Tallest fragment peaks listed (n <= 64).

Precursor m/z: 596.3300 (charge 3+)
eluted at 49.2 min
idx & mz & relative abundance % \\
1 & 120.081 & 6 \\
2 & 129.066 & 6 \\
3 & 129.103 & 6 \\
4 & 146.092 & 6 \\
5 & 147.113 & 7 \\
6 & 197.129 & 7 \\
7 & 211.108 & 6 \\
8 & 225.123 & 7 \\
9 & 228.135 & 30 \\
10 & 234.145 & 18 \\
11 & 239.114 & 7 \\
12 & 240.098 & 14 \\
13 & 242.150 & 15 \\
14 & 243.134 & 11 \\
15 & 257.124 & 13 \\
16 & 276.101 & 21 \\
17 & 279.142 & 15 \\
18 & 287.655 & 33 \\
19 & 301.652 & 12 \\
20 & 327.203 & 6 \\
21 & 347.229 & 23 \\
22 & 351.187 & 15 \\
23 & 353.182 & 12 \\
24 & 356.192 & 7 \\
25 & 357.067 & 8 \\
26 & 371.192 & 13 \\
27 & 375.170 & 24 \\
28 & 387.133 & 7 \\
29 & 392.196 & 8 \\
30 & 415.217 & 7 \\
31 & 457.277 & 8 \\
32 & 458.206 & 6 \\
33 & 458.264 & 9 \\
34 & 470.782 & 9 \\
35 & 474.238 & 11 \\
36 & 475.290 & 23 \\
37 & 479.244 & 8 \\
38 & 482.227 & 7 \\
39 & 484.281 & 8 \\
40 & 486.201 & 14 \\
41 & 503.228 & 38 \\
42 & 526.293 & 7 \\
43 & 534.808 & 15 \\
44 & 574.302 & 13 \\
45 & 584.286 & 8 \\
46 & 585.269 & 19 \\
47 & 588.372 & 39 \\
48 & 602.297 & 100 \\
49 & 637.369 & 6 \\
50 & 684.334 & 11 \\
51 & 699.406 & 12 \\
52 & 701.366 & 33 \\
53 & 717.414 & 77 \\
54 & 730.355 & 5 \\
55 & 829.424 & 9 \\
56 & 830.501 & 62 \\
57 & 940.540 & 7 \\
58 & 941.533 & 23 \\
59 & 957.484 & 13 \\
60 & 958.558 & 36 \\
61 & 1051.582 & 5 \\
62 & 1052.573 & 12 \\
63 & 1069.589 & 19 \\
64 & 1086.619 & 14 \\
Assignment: VQM[Oxidation]QVVQQLEIQLSK (prob. 99%)
Chemical formula: C77H135N21O25S | Calculated monoisotopic mass: 1785.9659 Da | Precursor error: +1.3 ppm | Bonds covered: 13 of 14 | Source protein: Forkhead box protein P2 (FOXP2, O15409) | Residues whose order the peaks leave open: V1-Q2
Assigned peaks: 602.297 is b5 | 717.414 is y6 | 830.501 is y7 | 588.372 is y5 | 503.228 is b4 | 958.558 is y8 | 701.366 is b6 | 228.135 is b2 | 375.170 is b3 | 941.533 is y8-NH3 | 347.229 is y3 | 475.290 is y4 | 276.101 is QM[Oxidation] internal | 585.269 is b5-NH3 | 1069.589 is y9-NH3 | 234.145 is y2 | 242.150 is QL internal | 534.808 is y9-H2O++ | 486.201 is b4-NH3 | 1086.619 is y9 | 257.124 is QQ internal | 957.484 is b8 | 574.302 is a5 | 371.192 is QLE internal | 353.182 is QLE-H2O internal | 699.406 is y6-H2O | 243.134 is LE internal | 684.334 is b6-NH3 | 474.238 is M[Oxidation]QVV internal | 829.424 is b7 | 470.782 is y8-H2O++ | 458.264 is y4-NH3 | 484.281 is QLEI internal | 584.286 is b5-H2O | 457.277 is y4-H2O | 147.113 is y1 | 940.540 is y8-H2O | 225.123 is LE-H2O internal | 356.192 is VQQ internal | 129.103 is y1-H2O | 327.203 is QVV internal | 211.108 is b2-NH3 | 637.369 is b6-CH4SO

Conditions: The analysed material came from Homo sapiens. Digestion was done with trypsin. Note that fragmentation was by HCD.